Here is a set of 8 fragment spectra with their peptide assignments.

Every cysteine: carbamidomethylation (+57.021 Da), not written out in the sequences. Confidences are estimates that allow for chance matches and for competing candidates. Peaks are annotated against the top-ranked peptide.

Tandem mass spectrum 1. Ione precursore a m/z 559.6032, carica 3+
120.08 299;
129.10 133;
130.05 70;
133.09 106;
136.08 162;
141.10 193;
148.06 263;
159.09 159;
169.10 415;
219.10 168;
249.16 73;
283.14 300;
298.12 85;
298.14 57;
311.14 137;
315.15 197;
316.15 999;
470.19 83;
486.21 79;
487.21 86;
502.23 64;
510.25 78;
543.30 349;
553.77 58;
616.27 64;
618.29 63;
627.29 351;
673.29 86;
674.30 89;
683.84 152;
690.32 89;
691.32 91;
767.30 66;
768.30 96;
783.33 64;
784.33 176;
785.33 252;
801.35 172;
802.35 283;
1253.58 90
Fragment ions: imm. F 120.08; y1-H2O 130.05; imm. Y 136.08; y1 148.06; a2 283.14; b2 311.14; y10-H2O++ 618.29; y10++ 627.29; y11++ 683.84; y10 1253.58
Likeliest peptide: FYIPYRPKDFDSE
Match confidence: strong
Competing matches: none close
PTMs: none | Elemental formula: C80H109N17O23 | Backbone bonds with an ion: 3 of 12 | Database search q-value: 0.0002 | From protein: ATP-dependent RNA helicase DDX54 (DDX54, Q8TDD1) | Taxon: Homo sapiens

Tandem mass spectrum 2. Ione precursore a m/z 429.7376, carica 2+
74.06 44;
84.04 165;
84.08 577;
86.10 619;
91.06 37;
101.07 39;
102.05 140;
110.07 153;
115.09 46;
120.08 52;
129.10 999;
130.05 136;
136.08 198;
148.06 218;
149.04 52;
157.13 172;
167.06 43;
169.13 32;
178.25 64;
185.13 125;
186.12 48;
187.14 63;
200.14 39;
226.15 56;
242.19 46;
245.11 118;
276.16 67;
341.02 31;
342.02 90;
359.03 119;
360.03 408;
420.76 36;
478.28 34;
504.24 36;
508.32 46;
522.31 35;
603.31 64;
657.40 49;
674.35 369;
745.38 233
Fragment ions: imm. E-H2O 84.04; imm. L/I 86.10; imm. E 102.05; y1-H2O 130.05; y1 148.06; a2 157.13; b2 185.13; y4 504.24; y5 603.31; y6 674.35; y7 745.38
Likeliest peptide: LAAVREAE
Match confidence: very strong
Competing matches: none close
PTMs: none | Elemental formula: C36H63N11O13 | Backbone bonds with an ion: 5 of 7 | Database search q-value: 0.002 | From protein: Multiple myeloma tumor-associated protein 2 (MMTAG2, Q9BU76) | Taxon: Homo sapiens

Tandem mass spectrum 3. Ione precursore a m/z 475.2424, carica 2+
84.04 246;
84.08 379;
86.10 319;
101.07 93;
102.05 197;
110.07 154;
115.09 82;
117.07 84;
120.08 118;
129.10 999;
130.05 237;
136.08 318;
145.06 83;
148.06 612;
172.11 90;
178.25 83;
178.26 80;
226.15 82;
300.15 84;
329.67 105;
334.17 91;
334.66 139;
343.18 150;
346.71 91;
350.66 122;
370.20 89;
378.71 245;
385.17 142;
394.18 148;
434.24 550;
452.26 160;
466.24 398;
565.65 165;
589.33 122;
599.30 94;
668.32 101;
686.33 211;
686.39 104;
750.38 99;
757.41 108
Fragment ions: imm. E-H2O 84.04; imm. L/I 86.10; a1 101.07; imm. E 102.05; y1-H2O 130.05; y1 148.06; a2 172.11; b5-NH3++ 300.15; b6-H2O++ 343.18; b4-NH3 452.26; prec-H2O++ 466.24; b5-NH3 599.30; b6-NH3 686.33; y6-CH4SO 686.39; y6 750.38
Likeliest peptide: QALRM[Oxidation]SVE
Match confidence: strong
Competing matches: none close
PTMs: oxidation on M5 | Elemental formula: C38H68N12O14S | Backbone bonds with an ion: 2 of 7 | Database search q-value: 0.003 | From protein: Keratin, type I cytoskeletal 19 (KRT19, P08727) | Taxon: Homo sapiens

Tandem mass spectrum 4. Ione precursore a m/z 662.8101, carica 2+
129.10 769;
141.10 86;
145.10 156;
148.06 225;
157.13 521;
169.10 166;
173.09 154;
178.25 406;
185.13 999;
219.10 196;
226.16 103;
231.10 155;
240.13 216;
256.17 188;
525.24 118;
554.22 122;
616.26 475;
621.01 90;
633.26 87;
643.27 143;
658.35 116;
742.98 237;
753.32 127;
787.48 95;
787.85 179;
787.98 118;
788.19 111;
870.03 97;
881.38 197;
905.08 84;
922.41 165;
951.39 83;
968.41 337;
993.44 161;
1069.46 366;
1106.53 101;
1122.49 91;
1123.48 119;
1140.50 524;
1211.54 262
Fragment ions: int AT-CO 145.10; y1 148.06; a2 157.13; int AT 173.09; b2 185.13; y2 219.10; b3 256.17; y6 616.26; y7 753.32; y9 881.38; y10-NH3 951.39; y10 968.41; y11 1069.46; b12 1106.53; y12-H2O 1122.49; y12-NH3 1123.48; y12 1140.50; y13 1211.54
Likeliest peptide: IAATSGAHPEGNAE
Match confidence: very strong
Competing matches: none close
PTMs: none | Elemental formula: C54H85N17O22 | Backbone bonds with an ion: 9 of 13 | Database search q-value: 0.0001 | From protein: La-related protein 4 (LARP4, Q71RC2) | Taxon: Homo sapiens

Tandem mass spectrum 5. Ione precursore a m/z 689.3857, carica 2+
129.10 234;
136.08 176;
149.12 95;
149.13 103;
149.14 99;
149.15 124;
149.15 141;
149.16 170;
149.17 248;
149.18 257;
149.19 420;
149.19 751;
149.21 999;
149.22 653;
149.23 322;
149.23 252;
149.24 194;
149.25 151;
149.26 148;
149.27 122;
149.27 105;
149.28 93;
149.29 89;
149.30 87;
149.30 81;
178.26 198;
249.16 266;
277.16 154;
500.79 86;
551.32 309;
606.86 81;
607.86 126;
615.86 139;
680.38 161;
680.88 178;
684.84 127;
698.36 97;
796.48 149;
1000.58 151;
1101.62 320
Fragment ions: imm. Y 136.08; a2 249.16; b2 277.16; y8++ 500.79; y9++ 551.32; b10-H2O++ 606.86; y10++ 607.86; b10++ 615.86; prec-H2O++ 680.38; prec-NH3++ 680.88; y6 796.48; y8 1000.58; y9 1101.62
Likeliest peptide: YLTGFHKRKVE
Match confidence: very strong
Competing matches: none close
PTMs: none | Elemental formula: C64H100N18O16 | Backbone bonds with an ion: 5 of 10 | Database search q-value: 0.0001 | From protein: Nucleolar protein 12 (NOL12, Q9UGY1) | Taxon: Homo sapiens

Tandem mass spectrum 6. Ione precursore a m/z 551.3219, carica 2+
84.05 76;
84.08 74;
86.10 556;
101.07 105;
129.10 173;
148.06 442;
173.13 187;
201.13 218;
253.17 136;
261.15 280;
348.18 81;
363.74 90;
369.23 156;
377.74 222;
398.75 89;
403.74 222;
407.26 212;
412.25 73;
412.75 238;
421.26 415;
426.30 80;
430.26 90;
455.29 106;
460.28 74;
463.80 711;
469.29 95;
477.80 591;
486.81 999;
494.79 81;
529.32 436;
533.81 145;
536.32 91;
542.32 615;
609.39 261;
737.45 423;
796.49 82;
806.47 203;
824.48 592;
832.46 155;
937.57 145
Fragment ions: imm. E-H2O 84.05; imm. L/I 86.10; imm. Q 101.07; y1 148.06; int TV-CO 173.13; int TV 201.13; b2-NH3 253.17; y2 261.15; y3 348.18; b6-NH3++ 369.23; b6++ 377.74; b7-H2O++ 412.25; b7-NH3++ 412.75; b7++ 421.26; b3 426.30; b8-NH3++ 469.29; b8++ 477.80; y8++ 494.79; prec-H2O++ 542.32; b5-NH3 609.39; b6-NH3 737.45; b7-NH3 824.48; y7 832.46; b8-NH3 937.57
Likeliest peptide: LRRTVQSLE
Match confidence: very strong
Competing matches: none close
PTMs: none | Elemental formula: C46H84N16O15 | Backbone bonds with an ion: 6 of 8 | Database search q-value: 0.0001 | From protein: Keratin, type I cytoskeletal 18 (KRT18, P05783) | Taxon: Homo sapiens

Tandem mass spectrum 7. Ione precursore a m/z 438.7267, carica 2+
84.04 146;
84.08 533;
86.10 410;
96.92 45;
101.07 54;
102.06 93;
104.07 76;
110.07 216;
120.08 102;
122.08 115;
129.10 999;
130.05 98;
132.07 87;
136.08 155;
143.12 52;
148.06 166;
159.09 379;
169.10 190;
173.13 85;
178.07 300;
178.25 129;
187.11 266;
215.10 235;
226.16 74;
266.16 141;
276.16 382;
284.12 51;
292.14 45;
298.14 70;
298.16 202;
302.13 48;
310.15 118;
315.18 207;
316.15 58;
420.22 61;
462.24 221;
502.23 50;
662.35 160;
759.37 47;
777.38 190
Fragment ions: imm. E-H2O 84.04; imm. K-NH3 84.08; imm. L/I 86.10; imm. E 102.06; y1-H2O 130.05; y1 148.06; imm. W 159.09; a2 187.11; b2 215.10; y2 276.16; b3-H2O 284.12; int DSL-H2O 298.14; b3 302.13; int DSL 316.15; y3 462.24; int DSLW 502.23; y5 662.35; y6-H2O 759.37; y6 777.38
Likeliest peptide: VDSLWKE
Match confidence: very strong
Competing matches: none close
PTMs: none | Elemental formula: C40H61N9O13 | Backbone bonds with an ion: 6 of 6 | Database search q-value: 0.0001 | From protein: Nucleolar protein 58 (NOP58, Q9Y2X3) | Taxon: Homo sapiens

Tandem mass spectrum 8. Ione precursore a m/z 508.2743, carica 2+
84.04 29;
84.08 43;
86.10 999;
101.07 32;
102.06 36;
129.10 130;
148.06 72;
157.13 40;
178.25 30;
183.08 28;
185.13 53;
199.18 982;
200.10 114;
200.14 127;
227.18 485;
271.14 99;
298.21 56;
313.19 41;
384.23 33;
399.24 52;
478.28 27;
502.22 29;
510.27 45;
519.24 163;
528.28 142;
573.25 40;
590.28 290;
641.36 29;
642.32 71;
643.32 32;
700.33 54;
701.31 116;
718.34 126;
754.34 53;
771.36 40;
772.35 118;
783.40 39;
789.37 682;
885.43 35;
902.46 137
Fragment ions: imm. E-H2O 84.04; imm. K-NH3 84.08; imm. L/I 86.10; imm. Q 101.07; imm. E 102.06; y1 148.06; int LA-CO 157.13; int LA 185.13; a2 199.18; int AQ 200.10; int AK 200.14; b2 227.18; int AQA 271.14; b3 298.21; int LAQ 313.19; int LAQA 384.23; int AQAK 399.24; y4-NH3 502.22; y4 519.24; y5-NH3 573.25; y5 590.28; y6-H2O 700.33; y6-NH3 701.31; y6 718.34; y7-H2O 771.36; y7-NH3 772.35; y7 789.37; y8-NH3 885.43; y8 902.46
Likeliest peptide: ILAQAKENE
Match confidence: very strong
Competing matches: none close
PTMs: none | Elemental formula: C43H74N12O16 | Backbone bonds with an ion: 6 of 8 | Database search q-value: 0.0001 | From protein: Myosin-9 (MYH9, P35579) | Taxon: Homo sapiens

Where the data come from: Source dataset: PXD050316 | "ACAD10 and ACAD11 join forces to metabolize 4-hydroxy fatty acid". Sample source (organism): Homo sapiens. The sample: material: cell lysate affinity pull-down; extract: anti-HA pull-down. Enzyme: Glu-C. Data were collected with HCD fragmentation on Orbitrap Fusion Lumos.